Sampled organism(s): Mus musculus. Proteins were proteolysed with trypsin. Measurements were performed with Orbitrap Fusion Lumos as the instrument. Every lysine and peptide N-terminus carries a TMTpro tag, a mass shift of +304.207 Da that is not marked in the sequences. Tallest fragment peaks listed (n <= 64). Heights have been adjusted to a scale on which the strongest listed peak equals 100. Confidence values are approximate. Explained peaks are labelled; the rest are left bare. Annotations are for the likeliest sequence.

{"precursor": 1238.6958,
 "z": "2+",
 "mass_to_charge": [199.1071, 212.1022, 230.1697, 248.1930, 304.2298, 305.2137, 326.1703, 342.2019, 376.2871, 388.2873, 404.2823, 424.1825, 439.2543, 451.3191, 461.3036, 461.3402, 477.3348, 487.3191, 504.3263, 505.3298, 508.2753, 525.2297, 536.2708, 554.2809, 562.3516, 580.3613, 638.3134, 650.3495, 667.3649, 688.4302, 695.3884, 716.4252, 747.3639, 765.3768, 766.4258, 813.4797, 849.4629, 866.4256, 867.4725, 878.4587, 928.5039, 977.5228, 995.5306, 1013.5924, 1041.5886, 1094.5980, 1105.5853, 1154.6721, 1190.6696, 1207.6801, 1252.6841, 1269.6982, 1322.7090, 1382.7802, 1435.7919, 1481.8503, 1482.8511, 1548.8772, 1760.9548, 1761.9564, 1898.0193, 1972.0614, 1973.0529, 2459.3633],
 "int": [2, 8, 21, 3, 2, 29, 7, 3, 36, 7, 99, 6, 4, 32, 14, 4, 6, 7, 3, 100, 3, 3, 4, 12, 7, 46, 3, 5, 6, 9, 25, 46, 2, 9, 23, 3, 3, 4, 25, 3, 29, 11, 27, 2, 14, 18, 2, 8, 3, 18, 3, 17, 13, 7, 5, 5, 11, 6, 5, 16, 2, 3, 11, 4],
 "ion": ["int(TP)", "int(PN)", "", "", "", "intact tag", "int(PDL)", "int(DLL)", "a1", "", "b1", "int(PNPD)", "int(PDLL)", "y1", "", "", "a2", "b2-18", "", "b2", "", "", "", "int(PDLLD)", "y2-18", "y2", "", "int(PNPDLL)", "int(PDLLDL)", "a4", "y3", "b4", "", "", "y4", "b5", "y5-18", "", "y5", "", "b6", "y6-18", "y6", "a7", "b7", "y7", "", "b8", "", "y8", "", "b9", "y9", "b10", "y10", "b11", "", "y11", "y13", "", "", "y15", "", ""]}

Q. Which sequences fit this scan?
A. VTPNPDLLDLVQTADEK
How sure: 0.99

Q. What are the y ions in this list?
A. y1, y2, y3, y4, y5, y6, y7, y8, y9, y10, y11, y13 and y15.

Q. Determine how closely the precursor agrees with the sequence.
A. Calculated m/z 1238.6932 implies an error of +2.1 ppm.

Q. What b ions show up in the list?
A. b1, b2, b4, b5, b6, b7, b8, b9, b10 and b11.